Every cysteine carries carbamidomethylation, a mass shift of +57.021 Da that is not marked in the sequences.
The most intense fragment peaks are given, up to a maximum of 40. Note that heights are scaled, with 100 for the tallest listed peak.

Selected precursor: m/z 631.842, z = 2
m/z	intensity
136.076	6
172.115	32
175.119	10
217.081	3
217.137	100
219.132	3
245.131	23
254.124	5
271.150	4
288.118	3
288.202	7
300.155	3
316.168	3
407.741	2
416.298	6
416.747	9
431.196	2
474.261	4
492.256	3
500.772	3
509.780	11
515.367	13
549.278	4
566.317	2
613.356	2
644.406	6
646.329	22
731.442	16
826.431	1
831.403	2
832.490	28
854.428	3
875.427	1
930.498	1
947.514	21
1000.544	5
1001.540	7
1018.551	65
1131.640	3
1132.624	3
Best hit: MIADTSEVKLR
Reliability: near certain
Elemental formula: C53H95N15O18S | Calculated monoisotopic mass: 1261.6700 Da | From protein: Protein mab-21-like 2 (MAB21L2, Q9Y586) | Location: 151-161 | Measured neutral mass: 1261.669 Da
Explained peaks: a2 (217.137), y9 (1018.551), y7 (832.490), b2 (245.131), y8 (947.514), y6 (731.442), y4 (515.367), y9^2+ (509.780), y1 (175.119), y7^2+ (416.747), y2 (288.202), y5 (644.406), y3 (416.298), y9-18 (1000.544), y8^2+ (474.261), y10 (1131.640), internal IAD (300.155), b3 (316.168), y9-18^2+ (500.772), internal ADT (288.118), internal DT (217.081), y7-18^2+ (407.741), y10^2+ (566.317), b4 (431.196)

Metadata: Taxon: Homo sapiens. Protein digestion was performed with trypsin. Dissociation method: HCD.